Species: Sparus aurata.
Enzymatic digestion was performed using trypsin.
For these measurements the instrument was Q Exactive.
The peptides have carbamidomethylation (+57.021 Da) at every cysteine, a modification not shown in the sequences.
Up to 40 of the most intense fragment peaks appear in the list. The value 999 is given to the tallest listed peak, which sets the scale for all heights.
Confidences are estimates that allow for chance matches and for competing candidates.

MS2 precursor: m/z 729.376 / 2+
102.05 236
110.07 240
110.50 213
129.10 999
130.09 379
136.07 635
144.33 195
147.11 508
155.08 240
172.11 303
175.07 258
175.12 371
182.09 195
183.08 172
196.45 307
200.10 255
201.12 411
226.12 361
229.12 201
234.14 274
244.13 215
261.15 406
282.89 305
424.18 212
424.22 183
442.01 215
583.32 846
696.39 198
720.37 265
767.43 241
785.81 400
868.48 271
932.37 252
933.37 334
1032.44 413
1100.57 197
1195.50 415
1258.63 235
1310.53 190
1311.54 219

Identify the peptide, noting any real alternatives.
QASATMTALPHTTK
Assignment confidence: near certain

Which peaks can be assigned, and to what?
{"y1-H2O+": 129.10, "y5+": 583.32, "y1+": 147.11, "y1-NH3+": 130.09, "a2+": 172.11, "y8+": 868.48, "precursor-H2O++": 720.37, "b2+": 200.10, "y7+": 767.43, "immonium H": 110.07, "y12+": 1258.63, "y6+": 696.39, "y10+": 1100.57, "b2-H2O+": 182.09, "b2-NH3+": 183.08}